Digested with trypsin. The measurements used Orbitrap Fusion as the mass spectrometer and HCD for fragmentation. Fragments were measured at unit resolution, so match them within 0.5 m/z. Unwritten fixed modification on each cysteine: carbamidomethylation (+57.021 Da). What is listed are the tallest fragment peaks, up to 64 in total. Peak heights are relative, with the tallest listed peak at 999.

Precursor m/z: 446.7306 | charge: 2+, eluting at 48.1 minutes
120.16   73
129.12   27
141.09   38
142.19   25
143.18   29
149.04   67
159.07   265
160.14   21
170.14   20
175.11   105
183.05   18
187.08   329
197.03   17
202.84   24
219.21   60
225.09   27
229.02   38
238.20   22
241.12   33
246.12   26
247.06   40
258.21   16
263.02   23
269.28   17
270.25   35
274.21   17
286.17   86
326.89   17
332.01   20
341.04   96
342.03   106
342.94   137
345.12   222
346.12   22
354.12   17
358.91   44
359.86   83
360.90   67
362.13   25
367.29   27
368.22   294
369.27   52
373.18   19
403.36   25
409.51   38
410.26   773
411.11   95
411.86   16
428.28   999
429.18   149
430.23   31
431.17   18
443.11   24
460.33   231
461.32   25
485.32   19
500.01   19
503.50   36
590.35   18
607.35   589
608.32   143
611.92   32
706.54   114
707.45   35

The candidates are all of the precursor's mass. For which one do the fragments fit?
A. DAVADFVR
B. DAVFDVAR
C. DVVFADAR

B

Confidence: almost certain
Annotated peaks: 120.16 (immonium F), 159.07 (a2+), 175.11 (y1+), 187.08 (b2+), 246.12 (y2+), 286.17 (b3+), 345.12 (y3+), 460.33 (y4+), 461.32 (y4+ M+1), 607.35 (y5+), 608.32 (y5+ M+1), 706.54 (y6+), 707.45 (y6+ M+1)